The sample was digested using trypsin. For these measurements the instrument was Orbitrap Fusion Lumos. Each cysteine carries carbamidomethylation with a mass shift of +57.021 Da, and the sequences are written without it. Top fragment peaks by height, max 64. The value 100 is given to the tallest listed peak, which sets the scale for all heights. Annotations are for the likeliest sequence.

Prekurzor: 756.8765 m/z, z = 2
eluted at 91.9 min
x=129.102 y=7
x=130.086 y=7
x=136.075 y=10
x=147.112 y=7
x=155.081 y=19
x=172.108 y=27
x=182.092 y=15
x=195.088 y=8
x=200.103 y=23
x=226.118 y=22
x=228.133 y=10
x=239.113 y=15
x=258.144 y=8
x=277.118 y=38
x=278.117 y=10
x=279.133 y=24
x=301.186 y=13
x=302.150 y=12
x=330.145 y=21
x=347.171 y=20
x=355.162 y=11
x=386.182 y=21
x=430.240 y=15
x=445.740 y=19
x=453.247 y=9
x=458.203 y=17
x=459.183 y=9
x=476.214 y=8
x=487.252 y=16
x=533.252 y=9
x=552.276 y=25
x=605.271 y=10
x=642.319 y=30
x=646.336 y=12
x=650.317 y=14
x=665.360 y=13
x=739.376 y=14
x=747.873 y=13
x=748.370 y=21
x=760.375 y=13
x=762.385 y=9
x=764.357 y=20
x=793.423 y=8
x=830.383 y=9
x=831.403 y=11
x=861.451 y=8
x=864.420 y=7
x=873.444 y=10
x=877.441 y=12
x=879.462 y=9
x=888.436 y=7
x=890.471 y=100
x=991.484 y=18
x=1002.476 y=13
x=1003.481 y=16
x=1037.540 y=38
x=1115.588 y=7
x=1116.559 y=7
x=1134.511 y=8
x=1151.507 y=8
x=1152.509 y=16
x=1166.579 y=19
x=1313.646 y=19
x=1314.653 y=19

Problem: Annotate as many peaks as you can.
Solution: 147.112 y1 +K, 552.276 y4 +NYQ, 665.360 y5 +I, 793.423 y6 +Q, 890.471 y7 +P, 445.740 y7++, 1037.540 y8 +F, 1166.579 y9 +E, 1313.646 y10 +F, 200.103 b2 +QA, 347.171 b3 +F, 476.214 b4 +E, 129.102 y1-H2O, 130.086 y1-NH3, 258.144 y2-NH3, 873.444 y7-NH3, 182.092 b2-H2O, 330.145 b3-NH3, 458.203 b4-H2O, 459.183 b4-NH3, 605.271 b5-H2O, 830.383 b7-H2O, 172.108 a2, 747.873 precursor-H2O++, 748.370 precursor-NH3++, 226.118 int PQ, 228.133 int IN, 277.118 int FE, 453.247 int PQIN, 136.075 immonium Y, 1314.653 y10 isotope

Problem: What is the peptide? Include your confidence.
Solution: QAFEFPQINYQK (0.99)
Further peaks fit a co-eluting peptide: THFFLNAGNLCNLNYGEGPK (3+, m/z 756.03): 239.113 b2, 301.186 y3, 386.182 b3, 487.252 y5, 533.252 b4, 646.336 b5, 650.317 y6, 760.375 b6, 764.357 y7, 877.441 y8, 888.436 b8, 991.484 y9, 1002.476 b9, 1151.507 y10